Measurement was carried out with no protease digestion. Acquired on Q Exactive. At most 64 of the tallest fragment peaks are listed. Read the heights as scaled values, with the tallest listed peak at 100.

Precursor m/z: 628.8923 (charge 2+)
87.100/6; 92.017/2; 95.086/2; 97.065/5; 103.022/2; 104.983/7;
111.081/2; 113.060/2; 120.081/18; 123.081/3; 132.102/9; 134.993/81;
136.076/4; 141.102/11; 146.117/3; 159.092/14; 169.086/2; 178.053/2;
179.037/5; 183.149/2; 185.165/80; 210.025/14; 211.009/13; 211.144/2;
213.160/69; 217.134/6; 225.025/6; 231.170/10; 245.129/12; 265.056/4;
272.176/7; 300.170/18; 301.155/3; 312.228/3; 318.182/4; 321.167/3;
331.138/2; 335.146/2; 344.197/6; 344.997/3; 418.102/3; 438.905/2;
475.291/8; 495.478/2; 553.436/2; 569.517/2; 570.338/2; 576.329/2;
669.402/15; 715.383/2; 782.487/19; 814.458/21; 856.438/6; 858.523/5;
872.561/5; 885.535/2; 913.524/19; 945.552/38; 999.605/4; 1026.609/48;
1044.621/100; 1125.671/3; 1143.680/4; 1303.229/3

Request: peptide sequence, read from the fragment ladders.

A precursor at m/z 628.8923 with charge 2+ means a neutral mass of 1255.770 Da.

y series, C-terminal end first, starting from the mass of water plus a proton (19.018):
y1 132.102: +113.084 = L/I
y2 231.170: +99.068 = V
y4 475.291: +244.121 = tentatively F + P, or L/I + M, order unknown
y ion 858.523: +383.232 = a stretch that the mass alone does not identify
y ion 945.552: +87.029 = S
y ion 1044.621: +99.069 = V
y ion 1143.680: +99.059 = V
Step from the final y ion to the whole peptide (MH+): 113.10 = L/I

b series, N-terminal end first, starting from the mass of a proton (1.007):
b2 213.160: +212.153 = tentatively L/I + V, order unknown
b3 312.228: +99.068 = V
b ion 669.402: +357.174 = a stretch that the mass alone does not identify
b ion 782.487: +113.085 = L/I
b ion 1026.609: +244.122 = tentatively F + P, or L/I + M, order unknown
b ion 1125.671: +99.062 = V
Gap from the last b ion to MH+ - H2O: 113.10 = L/I

Across the two ladders, b 669.402 to the complement of y 858.523: 270.14 = tentatively N + R, order unknown

Reading, N- to C-terminus: LVVS[270.14]L[244.122]VL (unresolved stretches are given as masses). Any L could be I.

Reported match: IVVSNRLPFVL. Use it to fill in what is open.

NR accounts for the 270.14 gap (calc. 270.144).
PF accounts for the 244.122 gap (calc. 244.121).
Peptide mass: 1255.765 Da (calculated).

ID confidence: near certain
What each peak is: immonium F at 120.081, y1 at 132.102, internal LP-CO at 183.149, a2 at 185.165, internal LP at 211.144, b2 at 213.160, internal PF-CO at 217.134, y2 at 231.170, internal PF at 245.129, b3 at 312.228, internal PFV at 344.197, y4 at 475.291, b6 at 669.402, b7 at 782.487, y7 at 858.523, y8 at 945.552, b9 at 1026.609, y9 at 1044.621, b10 at 1125.671, y10 at 1143.680